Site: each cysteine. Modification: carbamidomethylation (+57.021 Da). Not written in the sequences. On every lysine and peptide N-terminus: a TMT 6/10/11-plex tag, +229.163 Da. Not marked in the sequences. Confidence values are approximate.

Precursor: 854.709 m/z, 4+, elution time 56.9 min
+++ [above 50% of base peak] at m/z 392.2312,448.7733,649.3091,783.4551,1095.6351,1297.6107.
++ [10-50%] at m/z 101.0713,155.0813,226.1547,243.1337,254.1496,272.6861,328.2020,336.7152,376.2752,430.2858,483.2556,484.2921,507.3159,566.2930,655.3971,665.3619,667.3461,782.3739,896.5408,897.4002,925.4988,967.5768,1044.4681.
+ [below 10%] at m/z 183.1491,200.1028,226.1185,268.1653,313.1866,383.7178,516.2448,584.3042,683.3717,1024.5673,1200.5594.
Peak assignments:
* 101.0713 = Imm-Q
* 155.0813 = int PG
* 200.1028 = int AQ
* 226.1185 = int PQ
* 243.1337 = int LE
* 254.1496 = int VPG
* 268.1653 = int PLG
* 313.1866 = int QLA
* 376.2752 = y_1
* 430.2858 = b_2
* 483.2556 = int PLGSGA
* 507.3159 = y_2
* 516.2448 = int PGVFD
* 649.3091 = y_9^2
* 655.3971 = b_4
* 667.3461 = y_3
* 782.3739 = y_4
* 783.4551 = b_5
* 896.5408 = b_6
* 897.4002 = y_5
* 967.5768 = b_7
* 1044.4681 = y_6
* 1095.6351 = b_8
* 1200.5594 = y_8
* 1297.6107 = y_9
Putative IDs:
  VTPQQLAQPLGSGATVLEVPGVFDDCMK - 0.99
Modifications: only the fixed ones
Matched intensity: 66%
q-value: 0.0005
Organism: Oceanidesulfovibrio marinus
Order taken from the database: V1-T2, P3-Q4, P9-V19, G21-V22

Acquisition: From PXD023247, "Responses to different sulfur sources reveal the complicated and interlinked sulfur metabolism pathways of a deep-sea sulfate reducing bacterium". The sample derives from Oceanidesulfovibrio marinus. The sample: run type: fraction series; strain: CS1; material: cells. Protease for the digest: trypsin. Setup: Q Exactive Plus, HCD.